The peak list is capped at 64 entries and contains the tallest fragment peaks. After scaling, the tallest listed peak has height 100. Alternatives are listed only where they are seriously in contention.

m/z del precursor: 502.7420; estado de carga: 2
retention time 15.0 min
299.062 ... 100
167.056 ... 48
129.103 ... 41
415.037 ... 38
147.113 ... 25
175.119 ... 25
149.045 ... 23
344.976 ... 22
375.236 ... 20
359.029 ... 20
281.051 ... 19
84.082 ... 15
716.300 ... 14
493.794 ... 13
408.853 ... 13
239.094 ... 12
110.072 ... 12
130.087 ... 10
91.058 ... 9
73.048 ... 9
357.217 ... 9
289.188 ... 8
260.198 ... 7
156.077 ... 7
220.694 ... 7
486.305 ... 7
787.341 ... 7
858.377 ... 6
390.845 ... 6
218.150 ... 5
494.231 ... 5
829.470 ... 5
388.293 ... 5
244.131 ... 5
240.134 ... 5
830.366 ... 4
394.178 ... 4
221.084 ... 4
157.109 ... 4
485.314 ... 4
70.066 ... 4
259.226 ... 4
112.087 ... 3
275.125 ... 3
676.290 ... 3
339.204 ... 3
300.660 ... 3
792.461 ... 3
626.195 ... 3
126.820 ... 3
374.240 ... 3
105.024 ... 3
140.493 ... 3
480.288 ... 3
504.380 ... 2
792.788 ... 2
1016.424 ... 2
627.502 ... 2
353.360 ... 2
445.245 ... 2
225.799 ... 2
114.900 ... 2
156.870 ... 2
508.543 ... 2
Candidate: RDNASGDAAK
Estimated confidence: probable
Could also be: none
Mods: none | Bond coverage: 3 of 9 | Precursor neutral mass: 1003.469 Da | Order not shown by the fragments: R1-D7
Fragment annotation:
299.062 ... 100 <unknown>
167.056 ... 48 <unknown>
129.103 ... 41 <y1-H2O>
415.037 ... 38 <unknown>
147.113 ... 25 <y1>
175.119 ... 25 <unknown>
149.045 ... 23 <unknown>
344.976 ... 22 <unknown>
375.236 ... 20 <unknown>
359.029 ... 20 <unknown>
281.051 ... 19 <unknown>
84.082 ... 15 <imm K-NH3>
716.300 ... 14 <b7>
493.794 ... 13 <unknown>
408.853 ... 13 <unknown>
239.094 ... 12 <unknown>
110.072 ... 12 <unknown>
130.087 ... 10 <y1-NH3>
91.058 ... 9 <unknown>
73.048 ... 9 <unknown>
357.217 ... 9 <unknown>
289.188 ... 8 <y3>
260.198 ... 7 <unknown>
156.077 ... 7 <unknown>
220.694 ... 7 <unknown>
486.305 ... 7 <unknown>
787.341 ... 7 <b8>
858.377 ... 6 <b9>
390.845 ... 6 <unknown>
218.150 ... 5 <y2>
494.231 ... 5 <precursor-NH3 2+>
829.470 ... 5 <unknown>
388.293 ... 5 <unknown>
244.131 ... 5 <unknown>
240.134 ... 5 <unknown>
830.366 ... 4 <y9-H2O>
394.178 ... 4 <b8 2+>
221.084 ... 4 <unknown>
157.109 ... 4 <unknown>
485.314 ... 4 <unknown>
70.066 ... 4 <unknown>
259.226 ... 4 <unknown>
112.087 ... 3 <imm R-NH3>
275.125 ... 3 <unknown>
676.290 ... 3 <unknown>
339.204 ... 3 <unknown>
300.660 ... 3 <unknown>
792.461 ... 3 <unknown>
626.195 ... 3 <unknown>
126.820 ... 3 <unknown>
374.240 ... 3 <unknown>
105.024 ... 3 <unknown>
140.493 ... 3 <unknown>
480.288 ... 3 <unknown>
504.380 ... 2 <unknown>
792.788 ... 2 <unknown>
1016.424 ... 2 <unknown>
627.502 ... 2 <unknown>
353.360 ... 2 <unknown>
445.245 ... 2 <unknown>
225.799 ... 2 <unknown>
114.900 ... 2 <unknown>
156.870 ... 2 <unknown>
508.543 ... 2 <unknown>

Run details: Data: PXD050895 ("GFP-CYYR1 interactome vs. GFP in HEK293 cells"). Source organism: Homo sapiens. Recorded for this sample: strain: HEK293; material: cell lysate; extract: GFP-Trap affinity pull-down. Enzymatic digestion was performed using trypsin. The measurements used Q Exactive HF-X as the mass spectrometer and HCD for fragmentation.